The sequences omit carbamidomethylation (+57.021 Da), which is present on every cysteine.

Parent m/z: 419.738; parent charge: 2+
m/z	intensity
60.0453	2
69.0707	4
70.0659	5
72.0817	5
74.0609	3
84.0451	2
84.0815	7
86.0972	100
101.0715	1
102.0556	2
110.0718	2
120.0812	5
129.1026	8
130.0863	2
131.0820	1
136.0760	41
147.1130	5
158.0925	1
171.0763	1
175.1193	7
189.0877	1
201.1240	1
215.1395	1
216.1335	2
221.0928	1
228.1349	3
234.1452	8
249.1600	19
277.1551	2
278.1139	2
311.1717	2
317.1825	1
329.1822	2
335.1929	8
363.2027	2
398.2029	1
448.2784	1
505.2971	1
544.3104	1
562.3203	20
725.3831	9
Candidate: IYGGLTSK
Certainty: 99%
Not ruled out: none
Formula: C38H63N9O12
Monoisotopic mass: 837.4596 Da
Explained intensity: 86%
Bonds covered: 7 of 7
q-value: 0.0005
Protein match: Programmed cell death 6-interacting protein (Pdcd6ip, Q9WU78)
Order taken from the database: none
Fragment matches:
60.0453 imm S
74.0609 imm T
84.0815 imm K-NH3
86.0972 imm L/I
129.1026 y1-H2O
130.0863 y1-NH3
136.0760 imm Y
147.1130 y1
171.0763 int(TS-H2O)
189.0877 int(TS)
215.1395 int(LT)
216.1335 y2-H2O
221.0928 int(YG)
228.1349 int(GGL)
234.1452 y2
249.1600 a2
277.1551 b2
278.1139 int(YGG)
317.1825 y3-H2O
329.1822 int(GGLT)
335.1929 y3
448.2784 y4
505.2971 y5
544.3104 y6-H2O
562.3203 y6
725.3831 y7

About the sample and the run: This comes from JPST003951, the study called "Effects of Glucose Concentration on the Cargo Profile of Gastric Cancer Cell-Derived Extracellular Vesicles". Source species: Mus musculus. Recorded for this sample: strain: GAN-KP gastric cancer cells; material: extracellular vesicles from conditioned medium. Enzymatic digestion was performed using trypsin. MS/MS acquired on Q Exactive.